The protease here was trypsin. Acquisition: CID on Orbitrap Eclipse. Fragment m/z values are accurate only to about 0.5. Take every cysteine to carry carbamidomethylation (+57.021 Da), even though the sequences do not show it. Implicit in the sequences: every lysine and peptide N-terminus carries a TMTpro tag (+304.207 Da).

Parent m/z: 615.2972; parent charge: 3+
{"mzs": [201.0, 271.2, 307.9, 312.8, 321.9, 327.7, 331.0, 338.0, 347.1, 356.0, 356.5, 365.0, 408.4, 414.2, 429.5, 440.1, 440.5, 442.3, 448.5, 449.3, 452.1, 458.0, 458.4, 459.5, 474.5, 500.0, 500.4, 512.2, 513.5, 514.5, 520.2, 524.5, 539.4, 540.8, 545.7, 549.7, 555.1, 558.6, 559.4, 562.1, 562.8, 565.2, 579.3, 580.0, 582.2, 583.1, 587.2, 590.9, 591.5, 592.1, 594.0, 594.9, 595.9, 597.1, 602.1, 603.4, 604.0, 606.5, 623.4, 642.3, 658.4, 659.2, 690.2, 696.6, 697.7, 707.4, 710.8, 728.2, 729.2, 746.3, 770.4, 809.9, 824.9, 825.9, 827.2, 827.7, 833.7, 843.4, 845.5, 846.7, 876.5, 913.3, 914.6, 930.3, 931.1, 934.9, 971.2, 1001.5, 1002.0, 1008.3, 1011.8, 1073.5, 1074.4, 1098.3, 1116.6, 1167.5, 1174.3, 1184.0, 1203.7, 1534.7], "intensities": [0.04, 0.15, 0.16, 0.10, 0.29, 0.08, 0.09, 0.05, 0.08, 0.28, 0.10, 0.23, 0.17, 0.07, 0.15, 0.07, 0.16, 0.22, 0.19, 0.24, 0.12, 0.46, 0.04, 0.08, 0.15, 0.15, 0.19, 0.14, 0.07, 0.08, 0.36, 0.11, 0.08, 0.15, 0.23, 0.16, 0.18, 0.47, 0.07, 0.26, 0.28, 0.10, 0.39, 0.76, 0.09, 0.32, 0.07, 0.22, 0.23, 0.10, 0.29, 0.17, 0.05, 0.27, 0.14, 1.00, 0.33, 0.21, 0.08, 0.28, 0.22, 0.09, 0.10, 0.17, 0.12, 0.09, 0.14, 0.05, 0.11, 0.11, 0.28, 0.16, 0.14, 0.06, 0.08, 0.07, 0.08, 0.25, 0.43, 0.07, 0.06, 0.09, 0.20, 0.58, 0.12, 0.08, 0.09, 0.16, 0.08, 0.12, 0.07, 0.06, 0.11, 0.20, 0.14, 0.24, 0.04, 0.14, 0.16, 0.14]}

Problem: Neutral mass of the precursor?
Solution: Subtract 1.00728 from the m/z and multiply the result by 3: 1842.870 Da.

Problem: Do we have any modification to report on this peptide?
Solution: Nope.

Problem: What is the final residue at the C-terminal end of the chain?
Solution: Arginine, R.

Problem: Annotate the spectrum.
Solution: 930.3 [y8]; 558.6 [y10++ or b8++]; 458.0 [b6++]; 321.9 [b3++]; 642.3 [b3]; 843.4 [b5 or y7]; 442.3 [b1]; 914.6 [b6]; 1001.5 [b7 or y9]; 1203.7 [b9]; 271.2 [b2++]; 512.2 [y4]; 1116.6 [b8]; 602.1 [b9++ or y11++]; 710.8 [b11++]; 931.1 [y8 isotope]; 729.2 [b4]; 623.4 [y5-H2O]; 414.2 [a1]; 728.2 [y6]; 338.0 [y2]

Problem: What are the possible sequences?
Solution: HVTSNASDSESSYR [0.99]

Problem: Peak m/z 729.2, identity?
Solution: That peak, m/z 729.2, is b4: the first 4 residues (HVTS), charge 1+.

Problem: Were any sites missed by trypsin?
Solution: None were missed.